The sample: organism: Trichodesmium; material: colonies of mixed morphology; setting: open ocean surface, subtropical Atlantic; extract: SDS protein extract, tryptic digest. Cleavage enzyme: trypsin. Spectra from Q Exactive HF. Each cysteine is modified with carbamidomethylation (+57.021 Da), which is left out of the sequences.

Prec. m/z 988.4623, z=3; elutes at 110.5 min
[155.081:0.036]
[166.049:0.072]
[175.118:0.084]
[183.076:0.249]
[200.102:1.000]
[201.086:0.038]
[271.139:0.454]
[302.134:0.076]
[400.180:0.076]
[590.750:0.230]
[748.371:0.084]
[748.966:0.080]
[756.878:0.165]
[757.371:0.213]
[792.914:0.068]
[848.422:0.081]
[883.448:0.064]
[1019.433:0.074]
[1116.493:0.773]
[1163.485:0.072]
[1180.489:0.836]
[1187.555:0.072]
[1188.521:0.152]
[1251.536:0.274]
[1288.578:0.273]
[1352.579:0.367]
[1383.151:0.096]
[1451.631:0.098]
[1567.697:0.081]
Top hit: AQAETGEIKGHYLNVTAPTCEEM[Oxidation]LER
Match confidence: fairly high, 90%
Formula: C124H199N35O45S2; Intensity explained: 82%; Neutral mass: 2962.365 Da
Fragment ions:
y1	175.118
b2-NH3	183.076
b2	200.102
int(AE)	201.086
b3	271.139
int(AET)	302.134
b4	400.180
y9^2+	590.750
b14^2+	756.878
b16-NH3^2+	848.422
b17-H2O^2+	883.448
y9-CH4SO	1116.493
y9	1180.489
y10	1251.536
y11-CH4SO	1288.578
y11	1352.579
y12	1451.631